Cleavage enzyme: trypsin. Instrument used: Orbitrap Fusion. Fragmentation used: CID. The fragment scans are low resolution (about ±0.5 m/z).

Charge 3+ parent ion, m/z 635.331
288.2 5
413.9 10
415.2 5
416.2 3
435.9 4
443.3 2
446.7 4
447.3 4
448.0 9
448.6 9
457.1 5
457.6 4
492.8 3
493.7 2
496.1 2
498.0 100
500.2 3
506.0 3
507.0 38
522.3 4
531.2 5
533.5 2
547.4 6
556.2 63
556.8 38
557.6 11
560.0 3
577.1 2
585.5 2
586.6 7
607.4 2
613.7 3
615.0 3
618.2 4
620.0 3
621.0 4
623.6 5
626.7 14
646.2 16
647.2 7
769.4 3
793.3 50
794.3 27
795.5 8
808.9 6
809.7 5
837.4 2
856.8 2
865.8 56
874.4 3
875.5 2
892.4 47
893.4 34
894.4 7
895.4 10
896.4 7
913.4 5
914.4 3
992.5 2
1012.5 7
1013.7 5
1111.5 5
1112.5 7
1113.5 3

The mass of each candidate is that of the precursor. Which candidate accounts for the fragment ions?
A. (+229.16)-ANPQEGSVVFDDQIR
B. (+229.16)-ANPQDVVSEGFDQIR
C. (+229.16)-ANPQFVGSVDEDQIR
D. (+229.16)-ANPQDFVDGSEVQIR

A fits best. Ion matches (b and y): 13 for A, 4 for B, 5 for C and 3 for D.

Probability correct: 99%
Matched peaks:
288.2 y2
646.2 y5
793.3 y6
892.4 y7
446.7 y7²⁺
415.2 b2
769.4 b5
413.9 b6²⁺
913.4 b7
1012.5 b8
507.0 b8²⁺
1111.5 b9
556.2 b9²⁺
865.8 b14²⁺
895.4 b7-H2O
448.0 b7-H2O²⁺
498.0 b8-H2O²⁺
647.2 y5 iso1
794.3 y6 iso1
893.4 y7 iso1
914.4 b7 iso1
1013.7 b8 iso1